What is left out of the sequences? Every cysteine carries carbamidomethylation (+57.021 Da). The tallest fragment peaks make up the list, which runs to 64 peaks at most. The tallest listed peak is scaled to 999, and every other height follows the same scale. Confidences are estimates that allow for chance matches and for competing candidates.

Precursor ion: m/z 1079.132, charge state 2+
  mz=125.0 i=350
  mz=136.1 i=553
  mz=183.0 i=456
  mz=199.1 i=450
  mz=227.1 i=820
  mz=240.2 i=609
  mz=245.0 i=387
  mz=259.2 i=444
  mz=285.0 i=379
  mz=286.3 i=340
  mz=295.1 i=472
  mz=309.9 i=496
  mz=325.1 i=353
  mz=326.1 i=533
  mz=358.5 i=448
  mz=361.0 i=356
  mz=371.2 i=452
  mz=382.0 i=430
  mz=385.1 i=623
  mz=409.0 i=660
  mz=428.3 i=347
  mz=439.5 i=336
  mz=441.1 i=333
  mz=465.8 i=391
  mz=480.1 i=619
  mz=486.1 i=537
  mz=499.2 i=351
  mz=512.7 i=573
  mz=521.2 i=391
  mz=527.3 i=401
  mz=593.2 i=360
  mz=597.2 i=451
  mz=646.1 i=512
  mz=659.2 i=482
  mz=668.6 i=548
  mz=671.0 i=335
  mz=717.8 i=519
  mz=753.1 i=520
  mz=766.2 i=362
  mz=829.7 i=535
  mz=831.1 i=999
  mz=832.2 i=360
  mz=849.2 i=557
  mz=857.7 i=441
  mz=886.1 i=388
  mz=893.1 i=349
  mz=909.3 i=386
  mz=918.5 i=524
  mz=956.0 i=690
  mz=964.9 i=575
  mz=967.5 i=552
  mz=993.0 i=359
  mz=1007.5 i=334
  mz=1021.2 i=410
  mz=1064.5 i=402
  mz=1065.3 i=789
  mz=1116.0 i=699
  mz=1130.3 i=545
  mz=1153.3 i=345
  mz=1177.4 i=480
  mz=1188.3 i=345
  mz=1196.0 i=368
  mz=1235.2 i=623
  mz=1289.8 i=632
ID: LLLGSLDGVDVLLQQLAVYK
Probability correct: 0.99
Not ruled out: -
Mods: none; Chemical formula: C100H169N23O29; Theoretical neutral mass: 2156.2457 Da; Bonds covered: 9 of 19; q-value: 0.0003; From protein: LD41978p (Dmel\CG11964, Q9VHJ7); Location: 302-321; Precursor neutral mass: 2156.249 Da
Fragment annotation: imm(Y) at 136.1, a(2) at 199.1, b(2) at 227.1, y(2) at 309.9, y(3) at 409.0, y(4) at 480.1, y(5) at 593.2, b(6) at 597.2, y(7) at 849.2, y(17)++ at 909.3, y(11) at 1289.8

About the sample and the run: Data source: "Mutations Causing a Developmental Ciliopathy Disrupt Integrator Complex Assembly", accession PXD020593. Species in the dataset: Drosophila melanogaster and Homo sapiens. The sample: strain: S2. Protease for the digest: trypsin. Instrument: Orbitrap Fusion. Fragment masses are of low resolution, good to about 0.5 m/z.